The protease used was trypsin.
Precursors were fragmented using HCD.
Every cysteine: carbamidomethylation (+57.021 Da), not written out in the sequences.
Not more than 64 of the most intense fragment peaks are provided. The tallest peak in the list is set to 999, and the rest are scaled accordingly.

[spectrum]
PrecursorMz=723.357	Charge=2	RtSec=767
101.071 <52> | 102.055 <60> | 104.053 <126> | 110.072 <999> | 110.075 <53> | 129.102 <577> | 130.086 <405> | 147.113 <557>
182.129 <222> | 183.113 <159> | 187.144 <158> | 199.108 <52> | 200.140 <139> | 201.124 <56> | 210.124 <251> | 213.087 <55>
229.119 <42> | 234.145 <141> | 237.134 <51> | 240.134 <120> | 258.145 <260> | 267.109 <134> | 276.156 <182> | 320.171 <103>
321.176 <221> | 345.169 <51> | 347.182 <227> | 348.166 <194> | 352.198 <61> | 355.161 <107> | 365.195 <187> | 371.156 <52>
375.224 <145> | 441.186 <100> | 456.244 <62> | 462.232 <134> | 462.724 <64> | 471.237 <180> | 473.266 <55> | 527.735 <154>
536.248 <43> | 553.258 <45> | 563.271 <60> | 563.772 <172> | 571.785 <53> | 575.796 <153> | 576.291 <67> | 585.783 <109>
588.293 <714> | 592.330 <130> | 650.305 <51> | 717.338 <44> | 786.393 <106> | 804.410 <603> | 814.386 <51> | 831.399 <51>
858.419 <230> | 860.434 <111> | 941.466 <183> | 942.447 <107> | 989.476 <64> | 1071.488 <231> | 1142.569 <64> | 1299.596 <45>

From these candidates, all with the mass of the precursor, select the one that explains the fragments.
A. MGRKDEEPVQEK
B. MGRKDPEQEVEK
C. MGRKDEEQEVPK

B
b and y ions matched: 11 for A, 14 for B and 9 for C.

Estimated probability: 99%
Ions assigned: 101.071 = immonium Q | 102.055 = immonium E | 104.053 = immonium M | 129.102 = y1-18 | 130.086 = y1-17 | 147.113 = y1 | 258.145 = y2-18 | 276.156 = y2 | 345.169 = b3 | 355.161 = internal-PEQ | 375.224 = y3 | 456.244 = b4-17 | 462.724 = b8-18(2+) | 473.266 = b4 | 527.735 = b9-17(2+) | 536.248 = b9(2+) | 585.783 = b10(2+) | 588.293 = b5 | 650.305 = b11(2+) | 786.393 = a7 | 814.386 = b7 | 858.419 = y7 | 942.447 = b8 | 1071.488 = b9 | 1299.596 = b11